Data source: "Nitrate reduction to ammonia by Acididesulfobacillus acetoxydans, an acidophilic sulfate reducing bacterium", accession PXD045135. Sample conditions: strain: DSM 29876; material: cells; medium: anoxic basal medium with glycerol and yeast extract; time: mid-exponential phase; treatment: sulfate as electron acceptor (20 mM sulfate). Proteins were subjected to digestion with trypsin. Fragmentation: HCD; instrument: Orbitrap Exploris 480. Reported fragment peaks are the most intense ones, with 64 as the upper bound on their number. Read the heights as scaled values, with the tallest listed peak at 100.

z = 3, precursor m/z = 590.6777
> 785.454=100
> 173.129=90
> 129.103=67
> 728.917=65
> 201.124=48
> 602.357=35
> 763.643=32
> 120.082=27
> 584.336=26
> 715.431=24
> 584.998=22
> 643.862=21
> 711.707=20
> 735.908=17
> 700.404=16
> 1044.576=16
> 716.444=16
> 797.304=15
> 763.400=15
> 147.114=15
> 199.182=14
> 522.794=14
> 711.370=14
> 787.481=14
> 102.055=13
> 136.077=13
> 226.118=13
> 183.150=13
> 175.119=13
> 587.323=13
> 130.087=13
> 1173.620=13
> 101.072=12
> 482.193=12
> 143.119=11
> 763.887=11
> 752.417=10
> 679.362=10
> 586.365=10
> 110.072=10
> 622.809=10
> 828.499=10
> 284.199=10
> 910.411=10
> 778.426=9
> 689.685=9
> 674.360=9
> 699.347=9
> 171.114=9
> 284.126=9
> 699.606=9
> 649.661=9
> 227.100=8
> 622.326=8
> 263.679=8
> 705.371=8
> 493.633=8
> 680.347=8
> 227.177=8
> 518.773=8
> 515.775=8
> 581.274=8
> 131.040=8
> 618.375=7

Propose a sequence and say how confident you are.
TVLGLLEQEGLRSQVK - almost certain

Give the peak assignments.
immonium Q	101.072
immonium E	102.055
y1-H2O	129.103
y1-NH3	130.087
internal LG-CO	143.119
y1	147.114
internal LG	171.114
a2	173.129
internal LL-CO	199.182
b2	201.124
internal LL	227.177
internal LGL	284.199
y9 2+	522.794
precursor-NH3 3+	584.998
y10 2+	587.323
y11 2+	643.862
y12 2+	700.404
y13 2+	728.917
y14 2+	785.454
y7	787.481
y9	1044.576
y10	1173.620

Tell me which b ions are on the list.
b2.

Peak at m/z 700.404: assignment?
mz=700.404; ion=y12 2+; description=the last 12 residues (LLEQEGLRSQVK), charge 2+

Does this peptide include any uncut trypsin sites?
Missed cleavage count: 1; located after R12.

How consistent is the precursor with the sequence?
Error in ppm: +3.7 (calculated m/z 590.6755).